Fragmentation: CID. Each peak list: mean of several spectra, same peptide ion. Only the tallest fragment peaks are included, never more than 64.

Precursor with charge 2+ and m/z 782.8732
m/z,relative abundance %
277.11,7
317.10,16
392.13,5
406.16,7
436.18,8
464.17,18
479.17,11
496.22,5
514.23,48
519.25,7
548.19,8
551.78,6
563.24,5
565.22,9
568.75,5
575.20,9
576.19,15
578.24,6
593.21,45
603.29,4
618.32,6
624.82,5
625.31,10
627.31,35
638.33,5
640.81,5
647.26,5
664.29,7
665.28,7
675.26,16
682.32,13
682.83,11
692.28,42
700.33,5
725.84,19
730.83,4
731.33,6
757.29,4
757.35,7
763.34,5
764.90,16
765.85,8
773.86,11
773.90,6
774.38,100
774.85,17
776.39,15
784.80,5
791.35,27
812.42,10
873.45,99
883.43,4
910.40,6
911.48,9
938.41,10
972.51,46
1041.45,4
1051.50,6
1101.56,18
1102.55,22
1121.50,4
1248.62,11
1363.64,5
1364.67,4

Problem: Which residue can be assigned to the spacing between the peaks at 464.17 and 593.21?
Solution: With a residue mass of 129.04, glutamate (E) matches the gap of 129.04.

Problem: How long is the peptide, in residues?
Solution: Residue count: 13.

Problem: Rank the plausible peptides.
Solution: NSDFEVVFISHDR
ID confidence: confident
Other candidates: none found

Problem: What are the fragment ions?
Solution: 277.11 -> int FE | 317.10 -> b3 | 392.13 -> int DFE | 436.18 -> a4 | 464.17 -> b4 | 479.17 -> int SDFE | 496.22 -> y4-H2O | 514.23 -> y4 | 565.22 -> a5 | 575.20 -> b5-H2O | 576.19 -> b5-NH3 | 593.21 -> b5 | 624.82 -> y10²⁺ | 627.31 -> y5 | 664.29 -> a6 | 675.26 -> b6-NH3 | 682.32 -> y11²⁺ | 682.83 -> y11²⁺+i | 692.28 -> b6 | 725.84 -> y12²⁺ | 757.35 -> y6-NH3 | 763.34 -> a7 | 773.86 -> parent-H2O²⁺ | 774.38 -> y6 | 791.35 -> b7 | 873.45 -> y7 | 938.41 -> b8 | 972.51 -> y8 | 1051.50 -> b9 | 1101.56 -> y9 | 1102.55 -> y9+i | 1121.50 -> b10-NH3 | 1248.62 -> y10 | 1363.64 -> y11 | 1364.67 -> y11+i

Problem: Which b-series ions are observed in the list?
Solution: b3, b4, b5, b6, b7, b8 and b9.